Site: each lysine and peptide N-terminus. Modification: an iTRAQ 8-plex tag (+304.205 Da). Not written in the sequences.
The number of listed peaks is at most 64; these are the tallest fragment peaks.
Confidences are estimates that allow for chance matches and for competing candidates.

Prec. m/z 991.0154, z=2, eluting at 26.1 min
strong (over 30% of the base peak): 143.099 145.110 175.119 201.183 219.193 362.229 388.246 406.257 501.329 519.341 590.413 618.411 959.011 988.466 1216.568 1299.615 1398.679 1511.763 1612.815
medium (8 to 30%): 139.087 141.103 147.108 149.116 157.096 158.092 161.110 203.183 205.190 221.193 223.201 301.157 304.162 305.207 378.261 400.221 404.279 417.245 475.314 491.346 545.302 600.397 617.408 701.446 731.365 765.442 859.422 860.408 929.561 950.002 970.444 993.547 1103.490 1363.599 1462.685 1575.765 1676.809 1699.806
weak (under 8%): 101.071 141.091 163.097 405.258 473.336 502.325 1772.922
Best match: TLVM[+15.9949]LDEQGEQLER (very strong)
Formula: C76[13C]7H141N22[15N]O30S
Theoretical neutral mass: 1980.0141 Da
Intensity explained: 60%
Bonds covered: 12 of 13
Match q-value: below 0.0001
Neutral mass: 1980.016 Da
Fragment ions: y1 (175.119), y2 (304.162), y3 (417.245), y4 (545.302), y6 (731.365), y7 (859.422), y8 (988.466), y9 (1103.490), y10 (1216.568), y11 (1363.599), y12 (1462.685), y13 (1575.765), b1 (406.257), b2 (519.341), b3 (618.411), b4 (765.442), b6 (993.547), y1-NH3 (158.092), y3-NH3 (400.221), y8-H2O (970.444), y11-CH4SO (1299.615), y12-CH4SO (1398.679), y13-CH4SO (1511.763), b2-H2O (501.329), b3-H2O (600.397), b4-CH4SO (701.446), b6-CH4SO (929.561), a1 (378.261), a2 (491.346), a3 (590.413), precursor-CH4SO²⁺ (959.011), imm Q (101.071)

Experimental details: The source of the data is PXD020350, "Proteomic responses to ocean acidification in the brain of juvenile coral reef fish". The sample was obtained from Acanthochromis polyacanthus. Recorded for this sample: material: whole brain; time: juvenile, 5 weeks old; extract: protein, tryptic peptides, SCX fractionated; mixed channels: control and elevated CO2 (short-term, long-term, inter-generational) for sensitive and tolerant parental phenotypes. The digest was prepared with trypsin. Instrument of acquisition: Q Exactive HF.